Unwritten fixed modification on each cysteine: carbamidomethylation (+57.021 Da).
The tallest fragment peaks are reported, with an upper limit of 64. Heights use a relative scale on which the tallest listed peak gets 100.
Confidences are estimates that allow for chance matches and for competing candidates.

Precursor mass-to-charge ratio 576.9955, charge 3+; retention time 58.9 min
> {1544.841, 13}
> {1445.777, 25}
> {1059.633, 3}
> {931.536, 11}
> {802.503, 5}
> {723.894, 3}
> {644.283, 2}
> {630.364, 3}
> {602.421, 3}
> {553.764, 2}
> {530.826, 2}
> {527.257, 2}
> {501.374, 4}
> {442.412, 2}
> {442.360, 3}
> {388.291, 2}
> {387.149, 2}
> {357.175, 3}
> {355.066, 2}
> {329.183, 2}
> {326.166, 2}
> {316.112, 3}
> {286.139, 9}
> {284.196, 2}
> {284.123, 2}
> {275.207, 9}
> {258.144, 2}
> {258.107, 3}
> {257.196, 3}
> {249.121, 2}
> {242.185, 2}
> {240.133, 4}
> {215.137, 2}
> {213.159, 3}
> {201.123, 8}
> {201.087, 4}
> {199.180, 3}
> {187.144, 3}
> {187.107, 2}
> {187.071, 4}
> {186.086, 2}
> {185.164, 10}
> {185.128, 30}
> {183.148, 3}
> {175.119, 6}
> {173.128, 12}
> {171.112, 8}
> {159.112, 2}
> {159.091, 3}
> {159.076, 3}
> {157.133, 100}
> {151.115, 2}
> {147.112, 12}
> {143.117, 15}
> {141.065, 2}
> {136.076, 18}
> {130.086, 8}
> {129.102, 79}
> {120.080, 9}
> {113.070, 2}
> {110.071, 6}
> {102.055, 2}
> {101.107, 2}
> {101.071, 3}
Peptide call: AIVADAEKEAETLLKK
Assignment confidence: 99%
Not ruled out: nothing close
PTMs: none
Chemical formula: C76H133N19O26
Calculated mass: 1727.9669 Da
Mass error: -1.3 ppm
Explained intensity: 79%
Backbone bonds with an ion: 11 of 15
Peak identities: 157.133 = a2 | 129.102 = y1-H2O | 185.128 = b2 | 1445.777 = y13 | 143.117 = internal-VA-CO | 1544.841 = y14 | 147.112 = y1 | 931.536 = y8 | 185.164 = internal-IV-CO | 275.207 = y2 | 286.139 = internal-VAD | 171.112 = internal-VA | 130.086 = y1-NH3 | 802.503 = y7 | 201.087 = internal-AE | 187.071 = internal-AD | 240.133 = internal-EK-H2O | 501.374 = y4 | 630.364 = y11^2 | 1059.633 = y9 | 257.196 = y2-H2O | 159.076 = internal-AD-CO | 187.144 = internal-TL-CO | 316.112 = internal-DAE | 258.107 = internal-ADA | 357.175 = internal-VADA | 213.159 = internal-IV | 602.421 = y5 | 102.055 = immonium E | 387.149 = internal-ADAE | 284.196 = b3 | 388.291 = y3 | 101.107 = immonium K | 258.144 = internal-EK | 329.183 = internal-AEK | 215.137 = internal-TL | 242.185 = internal-LK

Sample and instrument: The sample: material: cell pellet. Digest: trypsin. Note that the instrument was Q Exactive.